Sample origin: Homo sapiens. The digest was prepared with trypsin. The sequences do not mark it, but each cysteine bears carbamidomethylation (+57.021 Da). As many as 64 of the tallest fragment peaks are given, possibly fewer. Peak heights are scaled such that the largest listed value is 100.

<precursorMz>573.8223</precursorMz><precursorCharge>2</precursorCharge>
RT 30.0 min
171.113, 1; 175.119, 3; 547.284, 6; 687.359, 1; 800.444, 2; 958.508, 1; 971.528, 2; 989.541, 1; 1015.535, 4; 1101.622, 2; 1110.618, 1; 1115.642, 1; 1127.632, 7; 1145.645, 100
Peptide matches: none found
Observed mass: 1145.630 Da